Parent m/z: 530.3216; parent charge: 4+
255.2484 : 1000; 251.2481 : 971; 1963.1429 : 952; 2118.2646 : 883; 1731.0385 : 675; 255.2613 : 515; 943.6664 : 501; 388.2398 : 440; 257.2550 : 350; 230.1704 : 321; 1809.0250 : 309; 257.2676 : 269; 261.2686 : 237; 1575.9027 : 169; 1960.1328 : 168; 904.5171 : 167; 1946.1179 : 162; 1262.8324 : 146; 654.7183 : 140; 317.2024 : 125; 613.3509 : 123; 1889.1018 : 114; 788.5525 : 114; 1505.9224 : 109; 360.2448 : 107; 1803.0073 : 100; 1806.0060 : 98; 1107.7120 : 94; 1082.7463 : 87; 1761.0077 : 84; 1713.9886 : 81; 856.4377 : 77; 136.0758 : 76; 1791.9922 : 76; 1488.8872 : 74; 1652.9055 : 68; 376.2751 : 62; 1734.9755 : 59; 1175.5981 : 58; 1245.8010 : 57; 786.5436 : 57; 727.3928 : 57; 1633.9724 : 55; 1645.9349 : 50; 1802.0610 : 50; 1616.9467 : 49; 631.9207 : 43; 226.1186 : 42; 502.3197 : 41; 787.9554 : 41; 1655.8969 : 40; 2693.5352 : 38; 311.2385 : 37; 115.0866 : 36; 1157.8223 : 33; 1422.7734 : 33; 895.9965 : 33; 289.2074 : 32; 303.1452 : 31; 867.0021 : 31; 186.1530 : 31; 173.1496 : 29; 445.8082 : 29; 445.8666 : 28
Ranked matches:
1. (tmt)-SAPQNEYRPIK(tmt)K(tmt): high
Mods: a TMT 6/10/11-plex tag on the N-terminus, a TMT 6/10/11-plex tag on K11 and a TMT 6/10/11-plex tag on K12
Chemical formula: C87[13C]12H163N22[15N]3O25
Theoretical neutral mass: 2117.2566 Da
Share of listed intensity explained: 38%
Bonds covered: 8 of 11
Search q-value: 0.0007
Neutral mass: 2117.257 Da
What each peak is:
255.2484 : 1000 ?; 251.2481 : 971 ?; 1963.1429 : 952 ?; 2118.2646 : 883 precursor; 1731.0385 : 675 y10; 255.2613 : 515 ?; 943.6664 : 501 y4; 388.2398 : 440 b2; 257.2550 : 350 ?; 230.1704 : 321 whole tag; 1809.0250 : 309 ?; 257.2676 : 269 ?; 261.2686 : 237 ?; 1575.9027 : 169 ?; 1960.1328 : 168 ?; 904.5171 : 167 ?; 1946.1179 : 162 ?; 1262.8324 : 146 y6; 654.7183 : 140 ?; 317.2024 : 125 b1; 613.3509 : 123 b4; 1889.1018 : 114 ?; 788.5525 : 114 ?; 1505.9224 : 109 y8; 360.2448 : 107 a2; 1803.0073 : 100 ?; 1806.0060 : 98 ?; 1107.7120 : 94 ?; 1082.7463 : 87 y5-NH3; 1761.0077 : 84 ?; 1713.9886 : 81 y10-NH3; 856.4377 : 77 b6; 136.0758 : 76 immonium Y; 1791.9922 : 76 ?; 1488.8872 : 74 y8-NH3; 1652.9055 : 68 ?; 376.2751 : 62 y1; 1734.9755 : 59 ?; 1175.5981 : 58 b8; 1245.8010 : 57 y6-NH3; 786.5436 : 57 ?; 727.3928 : 57 b5; 1633.9724 : 55 y9; 1645.9349 : 50 ?; 1802.0610 : 50 y11; 1616.9467 : 49 y9-NH3; 631.9207 : 43 y6(2+); 226.1186 : 42 ?; 502.3197 : 41 ?; 787.9554 : 41 ?; 1655.8969 : 40 ?; 2693.5352 : 38 ?; 311.2385 : 37 ?; 115.0866 : 36 ?; 1157.8223 : 33 ?; 1422.7734 : 33 ?; 895.9965 : 33 ?; 289.2074 : 32 a1; 303.1452 : 31 ?; 867.0021 : 31 ?; 186.1530 : 31 ?; 173.1496 : 29 ?; 445.8082 : 29 ?; 445.8666 : 28 ?

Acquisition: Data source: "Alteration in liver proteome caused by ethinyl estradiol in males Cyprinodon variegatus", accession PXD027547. Organism of origin: Cyprinodon variegatus. Sample details: run type: fraction series; material: liver; sex: male; TMT mix: 5 ethinyl estradiol 100 ng/L pools and 5 solvent control (DMSO) pools; time: 7 days exposure. Protease: trypsin. The data come from LTQ Orbitrap Elite.